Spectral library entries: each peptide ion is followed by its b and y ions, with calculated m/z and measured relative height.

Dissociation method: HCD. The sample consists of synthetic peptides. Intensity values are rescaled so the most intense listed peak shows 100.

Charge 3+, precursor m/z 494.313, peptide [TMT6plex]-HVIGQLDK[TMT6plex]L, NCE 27
* 604.387/100 "y3"
* 382.734/99 "b5++"
* 466.298/73 "b2"
* 717.471/61 "y4"
* 489.360/45 "y2"
* 579.382/45 "b3"
* 764.462/34 "b5"
* 367.229/30 "b1"
* 636.403/29 "b4"
* 496.790/23 "b7++"
* 439.276/22 "b6++"
* 902.551/22 "y6"
* 290.194/15 "b3++"
* 318.705/9 "b4++"
* 132.102/7 "y1"
* 233.652/7 "b2++"
* 359.239/7 "y4++"
* 845.529/7 "y5"
* 675.419/4 "b8++"

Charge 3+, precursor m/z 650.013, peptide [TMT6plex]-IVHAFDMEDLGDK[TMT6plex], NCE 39
* 290.194/100 "b3++"
* 456.761/96 "b6++"
* 325.713/44 "b4++"
* 442.323/39 "b2"
* 376.276/36 "y1"
* 548.324/35 "y3"
* 579.382/16 "b3"
* 343.254/14 "b1"
* 661.408/11 "y4"
* 644.316/9 "b9++"
* 491.303/8 "y2"
* 776.435/8 "y5"
* 399.247/7 "b5++"
* 650.419/7 "b4"
* 905.478/4 "y6"
* 912.514/4 "b6"
* 522.281/3 "b7++"
* 586.802/3 "b8++"
* 1036.518/2 "y7"
* 1151.545/2 "y8"
* 797.487/1 "b5"

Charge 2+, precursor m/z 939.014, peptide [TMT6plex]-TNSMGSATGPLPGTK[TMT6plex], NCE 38
* 631.398/100 "y4"
* 376.276/21 "y1"
* 1036.493/17 "b9"
* 807.387/16 "b6"
* 532.293/15 "b3"
* 878.424/14 "b7"
* 898.556/12 "y7"
* 979.472/12 "b8"
* 1246.630/12 "b11"
* 331.218/10 "b1"
* 445.261/10 "b2"
* 663.333/10 "b4"
* 720.355/10 "b5"
* 477.323/8 "y2"
* 841.534/8 "y6"
* 999.604/6 "y8"
* 534.345/5 "y3"
* 1214.694/4 "y11"
* 744.482/3 "y5"
* 1070.641/3 "y9"
* 1133.546/3 "b10"
* 1157.673/2 "y10"
* 1345.735/1 "y12"

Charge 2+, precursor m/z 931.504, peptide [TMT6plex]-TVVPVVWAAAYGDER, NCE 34
* 529.355/100 "b3"
* 430.286/86 "b2"
* 304.162/82 "y2"
* 1333.654/41 "y12"
* 331.218/38 "b1"
* 175.119/16 "y1"
* 824.544/15 "b6"
* 725.476/12 "b5"
* 1038.464/7 "y9"
* 1432.722/6 "y13"
* 852.385/5 "y8"
* 781.348/4 "y7"
* 1010.624/4 "b7"
* 1137.532/4 "y10"
* 476.210/3 "y4"
* 639.273/3 "y5"
* 710.310/3 "y6"
* 1081.661/3 "b8"
* 1531.790/3 "y14"
* 419.188/2 "y3"
* 626.407/2 "b4"
* 1152.698/2 "b9"
* 1558.847/2 "b13"
* 1223.735/1 "b10"
* 1236.601/1 "y11"

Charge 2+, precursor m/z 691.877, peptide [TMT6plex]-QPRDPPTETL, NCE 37
* 657.345/100 "y6"
* 726.410/100 "b4"
* 358.229/50 "b1"
* 575.806/47 "b8++"
* 1025.526/36 "y9"
* 233.150/19 "y2"
* 626.330/19 "b9++"
* 460.761/8 "b6++"
* 560.293/8 "y5"
* 132.102/6 "y1"
* 412.235/6 "b5++"
* 511.285/6 "b7++"
* 611.383/6 "b3"
* 1150.605/6 "b8"

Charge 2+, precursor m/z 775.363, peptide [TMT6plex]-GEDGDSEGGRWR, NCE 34
* 703.310/100 "b5"
* 531.261/95 "b3"
* 847.417/62 "y7"
* 1019.465/45 "y9"
* 631.342/25 "y5"
* 510.236/24 "y9++"
* 688.307/20 "b11++"
* 175.119/17 "y1"
* 416.234/17 "b2"
* 919.384/16 "b7"
* 361.198/15 "y2"
* 595.268/14 "b10++"
* 424.212/6 "y7++"
* 760.385/6 "y6"

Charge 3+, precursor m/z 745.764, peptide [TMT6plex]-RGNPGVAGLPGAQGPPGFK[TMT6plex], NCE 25
* 592.835/100 "y10++"
* 526.314/72 "b9++"
* 731.410/68 "b14++"
* 387.739/63 "y5++"
* 702.899/59 "b13++"
* 1051.621/51 "b9"
* 831.493/43 "y6"
* 774.471/39 "y5"
* 1184.662/36 "y10"
* 677.418/31 "y4"
* 638.870/25 "b12++"
* 469.772/19 "b8++"
* 1461.812/19 "b14"
* 416.250/13 "y6++"
* 1404.791/11 "b13"
* 779.936/10 "b15++"
* 959.551/10 "y7"
* 603.351/9 "b11++"
* 376.276/8 "y1"
* 1276.732/8 "b12"
* 938.537/7 "b8"
* 339.213/6 "y4++"
* 480.279/6 "y7++"
* 557.336/6 "b3"
* 580.366/6 "y3"
* 839.978/6 "y16++"
* 1087.610/6 "y9"
* 441.261/5 "b7++"
* 574.841/5 "b10++"
* 810.478/5 "b6"
* 405.743/4 "b6++"
* 523.344/4 "y2"
* 649.377/4 "y11++"
* 881.515/4 "b7"
* 930.508/4 "b18++"
* 713.406/3 "y13++"
* 856.973/3 "b17++"
* 1030.588/3 "y8"
* 1205.695/3 "b11"
* 515.798/2 "y8++"
* 677.888/2 "y12++"
* 1354.768/1 "y12"
* 1425.805/1 "y13"